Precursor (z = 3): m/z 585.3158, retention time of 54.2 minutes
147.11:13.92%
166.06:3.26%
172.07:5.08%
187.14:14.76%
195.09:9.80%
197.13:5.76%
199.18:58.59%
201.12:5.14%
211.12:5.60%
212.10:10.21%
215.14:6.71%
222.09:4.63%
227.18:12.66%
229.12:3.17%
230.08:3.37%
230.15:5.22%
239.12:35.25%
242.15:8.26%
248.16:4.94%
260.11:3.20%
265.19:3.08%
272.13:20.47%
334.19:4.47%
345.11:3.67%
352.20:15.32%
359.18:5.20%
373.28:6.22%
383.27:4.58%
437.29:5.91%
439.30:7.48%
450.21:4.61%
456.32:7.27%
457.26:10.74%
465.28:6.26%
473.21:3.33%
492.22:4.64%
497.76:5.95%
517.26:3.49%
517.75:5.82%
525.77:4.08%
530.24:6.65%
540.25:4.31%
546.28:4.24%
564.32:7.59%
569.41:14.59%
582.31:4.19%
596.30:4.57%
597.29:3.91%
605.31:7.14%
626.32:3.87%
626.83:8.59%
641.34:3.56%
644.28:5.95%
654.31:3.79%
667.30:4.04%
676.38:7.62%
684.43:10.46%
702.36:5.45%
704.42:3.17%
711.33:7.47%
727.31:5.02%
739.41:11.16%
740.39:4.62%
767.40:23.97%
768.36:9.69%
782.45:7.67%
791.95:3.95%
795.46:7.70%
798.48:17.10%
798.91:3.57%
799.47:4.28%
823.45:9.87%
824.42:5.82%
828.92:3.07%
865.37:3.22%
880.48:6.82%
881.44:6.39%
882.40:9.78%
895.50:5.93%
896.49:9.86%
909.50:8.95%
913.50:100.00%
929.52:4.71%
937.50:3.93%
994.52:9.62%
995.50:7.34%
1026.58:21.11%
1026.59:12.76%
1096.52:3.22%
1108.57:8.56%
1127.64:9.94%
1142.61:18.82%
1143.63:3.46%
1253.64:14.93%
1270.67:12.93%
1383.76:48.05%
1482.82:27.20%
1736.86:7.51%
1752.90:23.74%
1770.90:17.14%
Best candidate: GDVVLQSDHVIETLTK - 99%
Mods: none; Molecular formula: C76H128N20O27; Calculated monoisotopic mass: 1752.9258 Da; Mass error: -0.1 ppm; Explained intensity: 20%; Cleavages seen: 8 of 15; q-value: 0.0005; From protein: Unconventional myosin-Ic (MYO1C, O00159); Position in protein: 990-1005; Neutral mass: 1752.926 Da; Order not fixed by the main ion series: G1-V3, S7-V10, E12-L14
Fragment ions: y12 = 1383.76 | y13 = 1482.82 | b3 = 272.13 | y10 = 1142.61 | y11-NH3 = 1253.64 | y1 = 147.11 | y11 = 1270.67 | y11-H2O²⁺ = 626.83 | y14-H2O²⁺ = 782.45 | y2-H2O = 230.15 | y2 = 248.16 | b11²⁺ = 582.31 | b10²⁺ = 525.77 | b10-NH3²⁺ = 517.26 | y6 = 704.42

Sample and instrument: Species of origin: Homo sapiens. Recorded for this sample: material: laser-microdissected glomeruli (FFPE kidney biopsy); clinical group: C3 glomerulonephritis. Proteins were digested with trypsin.